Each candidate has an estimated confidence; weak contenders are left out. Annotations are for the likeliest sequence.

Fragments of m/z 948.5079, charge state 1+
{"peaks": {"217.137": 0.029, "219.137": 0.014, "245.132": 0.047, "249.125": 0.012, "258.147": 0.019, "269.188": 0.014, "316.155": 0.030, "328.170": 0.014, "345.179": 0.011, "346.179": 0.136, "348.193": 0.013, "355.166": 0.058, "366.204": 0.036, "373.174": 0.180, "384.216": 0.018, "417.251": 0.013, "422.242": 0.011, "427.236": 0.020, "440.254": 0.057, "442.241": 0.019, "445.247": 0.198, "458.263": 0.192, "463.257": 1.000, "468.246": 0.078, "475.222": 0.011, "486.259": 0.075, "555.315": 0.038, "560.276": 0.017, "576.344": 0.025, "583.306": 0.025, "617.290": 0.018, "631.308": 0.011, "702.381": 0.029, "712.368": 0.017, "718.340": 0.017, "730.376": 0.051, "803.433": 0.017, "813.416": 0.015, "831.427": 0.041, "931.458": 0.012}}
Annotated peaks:
217.137 PF-CO internal
219.137 y2
245.132 PF internal
249.125 FT internal
316.155 b3
328.170 PFT-H2O internal
345.179 a4
346.179 PFT internal
348.193 y3-H2O
355.166 b4-H2O
366.204 y3
373.174 b4
445.247 y4-H2O
458.263 a5
463.257 y4
468.246 b5-H2O
486.259 b5
555.315 a6
576.344 y5
583.306 b6
702.381 a7
712.368 b7-H2O
730.376 b7
803.433 a8
813.416 b8-H2O
831.427 b8
Peptide: SLDGIPFTV, 99%
Theoretical neutral mass: 947.4964 Da | From protein: Lipoma-preferred partner (LPP, Q93052) | Taxon: Homo sapiens | Precursor neutral mass: 947.501 Da | Order not fixed by the main ion series: S1-D3

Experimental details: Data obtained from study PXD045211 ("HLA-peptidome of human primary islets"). Origin (species): Homo sapiens. Sample conditions: material: pancreatic islets; clinical group: non-diabetic donor; treatment: none (untreated); extract: HLA class I-bound peptides (W6/32 immunoprecipitation). No protease was added before measurement. Spectra were acquired on timsTOF SCP.